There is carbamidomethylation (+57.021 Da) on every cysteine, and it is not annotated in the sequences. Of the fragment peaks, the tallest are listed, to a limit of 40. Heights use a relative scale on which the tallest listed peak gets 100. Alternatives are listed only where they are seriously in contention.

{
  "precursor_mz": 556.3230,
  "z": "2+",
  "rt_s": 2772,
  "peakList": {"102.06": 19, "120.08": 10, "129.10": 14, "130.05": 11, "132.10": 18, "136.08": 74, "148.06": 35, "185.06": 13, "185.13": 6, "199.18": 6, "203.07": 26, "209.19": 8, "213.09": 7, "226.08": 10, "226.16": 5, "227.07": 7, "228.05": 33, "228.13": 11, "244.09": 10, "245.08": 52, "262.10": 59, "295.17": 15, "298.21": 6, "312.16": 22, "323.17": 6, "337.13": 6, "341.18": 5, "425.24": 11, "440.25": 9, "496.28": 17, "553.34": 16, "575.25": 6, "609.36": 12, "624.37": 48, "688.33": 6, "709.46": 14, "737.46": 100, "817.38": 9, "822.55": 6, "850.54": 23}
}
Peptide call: KPDVLALINE (prob. 0.99)
Mods: none | Formula: C50H86N12O16 | Monoisotopic mass: 1110.6285 Da | Precursor mass error: +2.7 ppm | Share of listed intensity explained: 66% | Backbone bonds with an ion: 8 of 9 | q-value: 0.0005 | Precursor neutral mass: 1110.631 Da
Peak identities:
102.06  immonium E
130.05  y1-H2O
148.06  y1
185.13  internal LA
213.09  internal PD
226.16  b2
228.13  internal IN
244.09  y2-H2O
245.08  y2-NH3
262.10  y2
298.21  internal LAL
312.16  internal PDV
323.17  b3-H2O
341.18  b3
425.24  internal PDVL
440.25  b4
496.28  internal PDVLA
553.34  b5
609.36  internal PDVLAL
624.37  b6
709.46  a7
737.46  b7
822.55  a8
850.54  b8

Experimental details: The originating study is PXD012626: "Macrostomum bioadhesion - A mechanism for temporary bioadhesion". Organism(s): Macrostomum lignano. Sample details: strain: DV1; material: tail tissue; extract: deglycosylated. Digestion: Lys-N. Spectra were recorded on Q Exactive using HCD fragmentation.